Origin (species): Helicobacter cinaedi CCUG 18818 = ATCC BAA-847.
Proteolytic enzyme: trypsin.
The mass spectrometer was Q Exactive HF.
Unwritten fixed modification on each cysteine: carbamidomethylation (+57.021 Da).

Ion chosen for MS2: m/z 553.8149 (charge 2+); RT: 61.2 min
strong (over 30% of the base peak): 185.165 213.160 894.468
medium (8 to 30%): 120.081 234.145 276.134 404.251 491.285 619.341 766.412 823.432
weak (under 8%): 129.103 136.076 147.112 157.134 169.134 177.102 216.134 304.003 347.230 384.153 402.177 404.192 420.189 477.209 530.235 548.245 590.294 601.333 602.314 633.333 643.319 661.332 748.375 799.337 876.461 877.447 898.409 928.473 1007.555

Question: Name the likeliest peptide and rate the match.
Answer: VIAGFQSGISK
ID confidence: 99%

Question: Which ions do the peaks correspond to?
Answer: 147.112 is y_1; 234.145 is y_2; 347.230 is y_3; 404.251 is y_4; 491.285 is y_5; 619.341 is y_6; 766.412 is y_7; 823.432 is y_8; 894.468 is y_9; 1007.555 is y_10; 213.160 is b_2; 129.103 is y_1-H2O; 216.134 is y_2-H2O; 601.333 is y_6-H2O; 602.314 is y_6-NH3; 876.461 is y_9-H2O; 877.447 is y_9-NH3; 185.165 is a_2; 276.134 is internal-FQ; 404.192 is internal-AGFQ; 420.189 is internal-GFQS; 120.081 is imm. F